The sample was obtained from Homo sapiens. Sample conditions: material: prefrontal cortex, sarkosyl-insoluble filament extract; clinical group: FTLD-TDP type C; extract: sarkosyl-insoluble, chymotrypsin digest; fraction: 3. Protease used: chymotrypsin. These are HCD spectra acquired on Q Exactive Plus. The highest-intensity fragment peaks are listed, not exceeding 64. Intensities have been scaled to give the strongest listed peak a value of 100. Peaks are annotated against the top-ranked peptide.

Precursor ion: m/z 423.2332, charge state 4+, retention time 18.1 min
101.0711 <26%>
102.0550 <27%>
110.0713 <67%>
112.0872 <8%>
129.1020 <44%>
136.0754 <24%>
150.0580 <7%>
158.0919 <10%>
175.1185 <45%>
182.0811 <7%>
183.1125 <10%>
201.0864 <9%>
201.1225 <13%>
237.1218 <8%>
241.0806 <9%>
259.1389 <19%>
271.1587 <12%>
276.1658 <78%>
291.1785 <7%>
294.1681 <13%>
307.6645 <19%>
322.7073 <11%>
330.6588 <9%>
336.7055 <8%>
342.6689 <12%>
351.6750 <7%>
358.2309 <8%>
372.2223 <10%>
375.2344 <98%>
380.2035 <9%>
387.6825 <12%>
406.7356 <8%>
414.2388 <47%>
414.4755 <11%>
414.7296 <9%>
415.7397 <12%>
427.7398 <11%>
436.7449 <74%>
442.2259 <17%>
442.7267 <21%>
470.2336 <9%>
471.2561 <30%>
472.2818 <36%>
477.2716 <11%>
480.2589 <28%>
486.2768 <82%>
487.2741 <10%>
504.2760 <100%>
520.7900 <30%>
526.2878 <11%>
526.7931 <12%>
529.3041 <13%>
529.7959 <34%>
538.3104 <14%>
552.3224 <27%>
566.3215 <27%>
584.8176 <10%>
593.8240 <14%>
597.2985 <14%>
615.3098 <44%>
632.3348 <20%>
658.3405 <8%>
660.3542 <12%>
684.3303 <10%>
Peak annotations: y1 +R at 175.1185 | y2 +T at 276.1658 | y3 +V at 375.2344 | y4 +E at 504.2760 | y5 +Q at 632.3348 | b2 +RH at 294.1681 | b5^2 +KHI at 336.7055 | b6^2 +A at 372.2223 | b7^2 +E at 436.7449 | b8^2 +V at 486.2768 | b9^2 +S at 529.7959 | b10^2 +Q at 593.8240 | b11^2 +E at 658.3405 | y1-NH3 at 158.0919 | y2-NH3 at 259.1389 | y5-NH3 at 615.3098 | y5-H2O^2 at 307.6645 | y6-NH3^2 at 351.6750 | b4-H2O^2 at 271.1587 | b7-H2O^2 at 427.7398 | b8-H2O^2 at 477.2716 | b9-H2O^2 at 520.7900 | b10-H2O^2 at 584.8176 | internal VT-H2O at 183.1125 | internal AE at 201.0864 | internal VT at 201.1225 | imm(Q) at 101.0711 | imm(E) at 102.0550 | imm(H) at 110.0713 | imm(R-NH3) at 112.0872
Shortlist:
1) RHKHIAEVSQEVTR	secure, 99%
Explained intensity: 63%
Organism: Homo sapiens
Measured neutral mass: 1688.904 Da